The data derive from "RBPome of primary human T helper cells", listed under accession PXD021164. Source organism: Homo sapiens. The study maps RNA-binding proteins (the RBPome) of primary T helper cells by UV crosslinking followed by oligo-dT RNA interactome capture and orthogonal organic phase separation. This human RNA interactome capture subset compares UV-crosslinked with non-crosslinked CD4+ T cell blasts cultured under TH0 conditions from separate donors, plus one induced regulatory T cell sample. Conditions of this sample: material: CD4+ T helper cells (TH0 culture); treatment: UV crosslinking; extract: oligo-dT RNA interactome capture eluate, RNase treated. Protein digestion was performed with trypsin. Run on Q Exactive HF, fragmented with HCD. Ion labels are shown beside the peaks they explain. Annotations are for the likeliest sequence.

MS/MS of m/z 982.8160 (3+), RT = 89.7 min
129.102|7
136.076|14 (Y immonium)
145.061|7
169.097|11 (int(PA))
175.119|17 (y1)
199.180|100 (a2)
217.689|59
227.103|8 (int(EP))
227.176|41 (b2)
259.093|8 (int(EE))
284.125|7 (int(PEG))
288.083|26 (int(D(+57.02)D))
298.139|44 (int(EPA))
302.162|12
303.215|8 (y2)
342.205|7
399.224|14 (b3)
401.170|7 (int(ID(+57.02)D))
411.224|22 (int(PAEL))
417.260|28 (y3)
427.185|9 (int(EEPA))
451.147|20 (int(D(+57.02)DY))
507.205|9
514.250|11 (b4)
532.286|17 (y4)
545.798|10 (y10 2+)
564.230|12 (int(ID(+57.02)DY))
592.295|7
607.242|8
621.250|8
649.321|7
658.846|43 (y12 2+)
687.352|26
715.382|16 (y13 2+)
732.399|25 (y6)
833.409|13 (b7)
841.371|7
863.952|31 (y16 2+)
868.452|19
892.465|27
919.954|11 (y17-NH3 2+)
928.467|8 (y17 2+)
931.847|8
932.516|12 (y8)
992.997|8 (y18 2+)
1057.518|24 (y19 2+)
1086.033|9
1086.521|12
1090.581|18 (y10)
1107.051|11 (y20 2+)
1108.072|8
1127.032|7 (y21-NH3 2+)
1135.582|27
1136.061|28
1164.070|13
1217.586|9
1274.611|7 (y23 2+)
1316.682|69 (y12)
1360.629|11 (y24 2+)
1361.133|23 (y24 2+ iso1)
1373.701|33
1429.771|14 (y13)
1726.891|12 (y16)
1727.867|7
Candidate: LID(+57.02)DYGVEEEPAELPEGTSLTVDNKR
Confidence: 80%
Not ruled out: LIDD(+57.02)YGVEEEPAELPEGTSLTVDNKR - 10%
Positional isomers that this scan does not fully resolve.
Precursor neutral mass: 2945.426 Da